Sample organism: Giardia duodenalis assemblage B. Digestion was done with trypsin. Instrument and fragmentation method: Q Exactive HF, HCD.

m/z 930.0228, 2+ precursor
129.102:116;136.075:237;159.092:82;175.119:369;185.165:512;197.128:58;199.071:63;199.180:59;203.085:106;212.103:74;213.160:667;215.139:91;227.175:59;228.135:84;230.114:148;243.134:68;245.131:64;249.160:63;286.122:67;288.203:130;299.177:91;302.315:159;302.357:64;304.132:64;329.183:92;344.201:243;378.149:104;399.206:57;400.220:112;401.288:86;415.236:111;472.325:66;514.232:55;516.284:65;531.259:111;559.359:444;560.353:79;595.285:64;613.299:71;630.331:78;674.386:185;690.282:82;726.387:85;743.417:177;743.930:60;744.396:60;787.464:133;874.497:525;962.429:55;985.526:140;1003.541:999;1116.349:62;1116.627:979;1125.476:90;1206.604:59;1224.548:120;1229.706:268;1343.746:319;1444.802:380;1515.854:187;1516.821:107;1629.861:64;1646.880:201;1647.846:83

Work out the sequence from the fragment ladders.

The precursor at m/z 930.0228, charge 2+, has a neutral mass of 1858.031 Da.

y fragments, read from the C-terminus, starting with one water and one proton (19.018):
y1 175.119: +156.101 = R
y2 288.203: +113.084 = L/I
y3 401.288: +113.085 = L/I
y4 472.325: +71.037 = A
y5 559.359: +87.034 = S
y6 674.386: +115.027 = D
y7 787.464: +113.078 = L/I
y8 874.497: +87.033 = S
y9 1003.541: +129.044 = E
y10 1116.627: +113.086 = L/I
y11 1229.706: +113.079 = L/I
y12 1343.746: +114.040 = N
y13 1444.802: +101.056 = T
y14 1515.854: +71.052 = A
y15 1646.880: +131.026 = M
Spacing between the final y ion and MH+: 212.16 = a gap that may be L/I + V (this step gives no order)

Start at 1.007 (a proton) and follow the b series from the N-terminus:
b2 213.160: +212.153 = a gap that may be L/I + V (this step gives no order)
b3 344.201: +131.041 = M
b4 415.236: +71.035 = A
b5 516.284: +101.048 = T
b6 630.331: +114.047 = N
b7 743.417: +113.086 = L/I
b9 985.526: +242.109 = a gap that may be E + L/I, or N + Q (this step gives no order)

Partial sequence: <gap 212.153>MATNLLESLDSALLR. I and L are not distinguished.

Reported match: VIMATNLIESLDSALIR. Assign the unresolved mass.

212.153 = VI (calculated 212.152)
Peptide mass: 1858.023 Da (calculated).

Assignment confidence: high
Annotation: 1003.54 -> y9, 1116.63 -> y10, 213.16 -> b2, 874.50 -> y8, 185.17 -> a2, 559.36 -> y5, 1444.80 -> y13, 175.12 -> y1, 1343.75 -> y12, 1229.71 -> y11, 344.20 -> b3, 1646.88 -> y15, 1515.85 -> y14, 674.39 -> y6, 743.42 -> b7, 985.53 -> b9, 787.46 -> y7, 288.20 -> y2, 400.22 -> internal ATNL, 415.24 -> b4, 203.09 -> internal MA, 329.18 -> internal TNL, 215.14 -> internal IE-CO, 401.29 -> y3, 726.39 -> b7-NH3, 228.14 -> internal NL, 630.33 -> b6, 613.30 -> b6-NH3, 243.13 -> internal IE, 286.12 -> internal MAT-H2O, 472.33 -> y4, 516.28 -> b5, 245.13 -> internal IM, 1629.86 -> y15-NH3, 304.13 -> internal MAT, 227.18 -> internal LI, 199.18 -> internal LI-CO